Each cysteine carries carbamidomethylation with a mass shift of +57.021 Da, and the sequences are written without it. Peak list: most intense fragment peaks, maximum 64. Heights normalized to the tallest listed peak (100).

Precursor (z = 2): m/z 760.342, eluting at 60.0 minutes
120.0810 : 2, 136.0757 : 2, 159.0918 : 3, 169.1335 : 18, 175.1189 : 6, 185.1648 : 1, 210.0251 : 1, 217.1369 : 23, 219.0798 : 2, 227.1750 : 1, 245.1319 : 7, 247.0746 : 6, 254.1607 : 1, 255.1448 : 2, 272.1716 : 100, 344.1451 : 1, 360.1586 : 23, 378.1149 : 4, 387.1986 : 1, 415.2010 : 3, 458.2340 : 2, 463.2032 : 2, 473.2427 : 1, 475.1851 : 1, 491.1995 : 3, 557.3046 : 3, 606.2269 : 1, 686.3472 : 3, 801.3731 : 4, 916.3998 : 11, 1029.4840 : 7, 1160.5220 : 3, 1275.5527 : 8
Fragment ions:
* 175.12 = y1
* 272.17 = y2
* 387.20 = y3
* 458.23 = y4
* 557.30 = y5
* 686.35 = y6
* 801.37 = y7
* 916.40 = y8
* 1029.48 = y9
* 1160.52 = y10
* 1275.55 = y11
* 245.13 = b2
* 360.16 = b3
* 491.20 = b4
* 254.16 = y2-H2O
* 255.14 = y2-NH3
* 217.14 = a2
* 463.20 = a4
* 219.08 = internal MD-CO
* 247.07 = internal MD
* 344.15 = internal LDD
* 378.11 = internal MDM
* 475.19 = internal DMLD
Proposed sequence: IMDMLDDEVADPR - 0.99
Calculated monoisotopic mass: 1518.6694 Da
Cleavages seen: 11 of 12
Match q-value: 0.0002
Neutral mass: 1518.669 Da

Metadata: The proteins underwent trypsin digestion. MS instrument: Q Exactive | fragmentation: HCD.